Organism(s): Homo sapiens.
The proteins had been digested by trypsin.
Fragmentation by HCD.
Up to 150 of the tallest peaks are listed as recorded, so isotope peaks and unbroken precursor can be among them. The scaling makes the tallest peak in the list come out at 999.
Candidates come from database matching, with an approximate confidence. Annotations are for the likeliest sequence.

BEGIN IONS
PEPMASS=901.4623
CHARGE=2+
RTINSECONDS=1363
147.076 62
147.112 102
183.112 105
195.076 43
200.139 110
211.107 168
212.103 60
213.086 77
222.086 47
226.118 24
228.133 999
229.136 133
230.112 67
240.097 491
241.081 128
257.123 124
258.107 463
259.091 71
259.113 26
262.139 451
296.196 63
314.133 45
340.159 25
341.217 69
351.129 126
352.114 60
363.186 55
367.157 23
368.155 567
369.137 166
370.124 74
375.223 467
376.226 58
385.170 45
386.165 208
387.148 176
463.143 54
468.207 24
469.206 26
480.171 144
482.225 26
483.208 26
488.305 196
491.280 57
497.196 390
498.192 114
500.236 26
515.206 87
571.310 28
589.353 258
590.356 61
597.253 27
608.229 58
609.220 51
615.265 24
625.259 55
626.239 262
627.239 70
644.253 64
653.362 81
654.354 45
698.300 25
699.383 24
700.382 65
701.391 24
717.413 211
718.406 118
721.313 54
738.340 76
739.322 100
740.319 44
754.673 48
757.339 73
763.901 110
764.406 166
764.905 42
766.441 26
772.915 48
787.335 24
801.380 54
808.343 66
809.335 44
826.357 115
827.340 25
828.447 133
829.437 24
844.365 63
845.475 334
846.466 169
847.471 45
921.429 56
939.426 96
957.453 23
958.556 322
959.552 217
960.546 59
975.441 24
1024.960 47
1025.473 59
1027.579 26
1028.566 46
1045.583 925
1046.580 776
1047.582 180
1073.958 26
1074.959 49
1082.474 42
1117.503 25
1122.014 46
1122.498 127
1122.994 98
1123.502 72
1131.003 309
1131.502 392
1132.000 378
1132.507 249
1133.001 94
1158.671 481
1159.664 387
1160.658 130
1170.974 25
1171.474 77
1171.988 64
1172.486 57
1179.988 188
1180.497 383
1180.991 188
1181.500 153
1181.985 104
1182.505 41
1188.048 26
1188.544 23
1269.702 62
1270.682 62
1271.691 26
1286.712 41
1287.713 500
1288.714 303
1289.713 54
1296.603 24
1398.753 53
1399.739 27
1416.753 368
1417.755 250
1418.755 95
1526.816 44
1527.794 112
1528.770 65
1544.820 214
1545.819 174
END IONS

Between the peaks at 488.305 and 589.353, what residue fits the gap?
They sit 101.048 apart, and that matches threonine (T) (residue mass 101.048).

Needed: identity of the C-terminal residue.
Lysine (K)

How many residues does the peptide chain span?
Peptide length = 15 residues.

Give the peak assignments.
ion	m/z
y1	147.11
a2	230.11
b2-H2O	240.10
b2-NH3	241.08
int. QQ	257.12
b2	258.11
int. EQ[Deamidated]	259.09
b2+i	259.11
y2	262.14
b3-H2O	368.16
b3-NH3	369.14
y3	375.22
y3+i	376.23
b3	386.17
int. QEQ[Deamidated]	387.15
y4	488.31
b4-H2O	497.20
int. QEQ[Deamidated]L	500.24
b4	515.21
y5	589.35
y5+i	590.36
b5-H2O	626.24
b5-H2O+i	627.24
b5	644.25
y6-NH3	700.38
y6-NH3+i	701.39
y6	717.41
b6-H2O	739.32
b6-H2O+i	740.32
b6	757.34
y13-H2O(2+)	763.90
y13-NH3(2+)	764.41
y13-NH3(2+)+i	764.91
y13(2+)	772.92
b7-H2O	826.36
b7-NH3	827.34
y7-NH3	828.45
b7	844.37
y7	845.48
b8	957.45
y8	958.56
y8+i	959.55
y9-H2O	1027.58
y9-NH3	1028.57
y9	1045.58
y9+i	1046.58
y9+2i	1047.58
y10	1158.67
y11-H2O	1269.70
y11-NH3	1270.68
y11-NH3+i	1271.69
y11	1287.71
y11+i	1288.71
y11+2i	1289.71
b11-H2O	1296.60
y12-H2O	1398.75
y12-NH3	1399.74
y12	1416.75
y12+i	1417.76
y12+2i	1418.76
y13-H2O	1526.82
y13-NH3	1527.79
y13	1544.82
y13+i	1545.82

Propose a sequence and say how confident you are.
EQQEQ[Deamidated]LSLQQTIIDK
Estimated confidence: 99%
Close rivals: none in contention

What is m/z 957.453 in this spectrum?
The peak at m/z 957.453 belongs to b8, i.e. the first 8 residues (EQQEQLSL), charge 1+.

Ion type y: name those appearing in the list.
y1, y2, y3, y4, y5, y6, y7, y8, y9, y10, y11, y12 and y13.

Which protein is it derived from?
TRAF family member-associated NF-kappa-B activator (TANK, Q92844), residues 43 to 57.